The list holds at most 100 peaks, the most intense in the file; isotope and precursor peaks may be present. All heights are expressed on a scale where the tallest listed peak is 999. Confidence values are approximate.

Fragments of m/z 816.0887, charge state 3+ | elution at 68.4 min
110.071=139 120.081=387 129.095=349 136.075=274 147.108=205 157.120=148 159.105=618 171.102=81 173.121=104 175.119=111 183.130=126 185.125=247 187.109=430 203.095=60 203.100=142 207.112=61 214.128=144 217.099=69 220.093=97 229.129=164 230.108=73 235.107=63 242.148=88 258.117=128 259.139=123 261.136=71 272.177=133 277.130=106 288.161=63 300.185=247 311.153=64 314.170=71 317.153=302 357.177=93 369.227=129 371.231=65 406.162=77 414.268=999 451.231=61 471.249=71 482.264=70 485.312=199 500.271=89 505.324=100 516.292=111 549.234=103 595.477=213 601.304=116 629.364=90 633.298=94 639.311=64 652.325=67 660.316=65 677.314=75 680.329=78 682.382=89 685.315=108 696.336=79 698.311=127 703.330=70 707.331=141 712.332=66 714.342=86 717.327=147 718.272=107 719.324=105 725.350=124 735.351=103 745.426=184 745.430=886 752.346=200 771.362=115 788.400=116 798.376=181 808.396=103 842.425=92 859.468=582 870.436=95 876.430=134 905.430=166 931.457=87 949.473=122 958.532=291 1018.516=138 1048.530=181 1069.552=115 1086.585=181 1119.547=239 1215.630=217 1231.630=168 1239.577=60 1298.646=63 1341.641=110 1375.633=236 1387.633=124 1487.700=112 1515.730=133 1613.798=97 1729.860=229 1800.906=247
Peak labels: y4 at 414.268 | y5 +A at 485.312 | y7 +PY at 745.426 | y8 +N at 859.468 | y9 +V at 958.532 | y10 +Q at 1086.585 | y11 +E at 1215.630 | b2 +SV at 187.109 | b4 +LA at 371.231 | b5 +E at 500.271 | b8 +FEE at 905.430 | b9 +L at 1018.516 | b11 +NV at 1231.630 | y8-NH3 at 842.425 | y10-NH3 at 1069.552 | b5-H2O at 482.264 | int. LAE at 314.170 | int. ELN at 357.177 | int. EFE at 406.162 | F immonium at 120.081 | Y immonium at 136.075
First choice: SVLAEFEELNVEQVNPYAPGLK
ID confidence: confident, 99%
Monoisotopic mass: 2445.2428 Da; Mass error: +0.6 ppm; Share of listed intensity explained: 31%; Bond coverage: 12 of 21; Measured neutral mass: 2445.244 Da; Order taken from the database: S1-V2, L3-A4, F6-E8, N10-V11, P16-Y17, P19-K22

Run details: The digest was prepared with trypsin.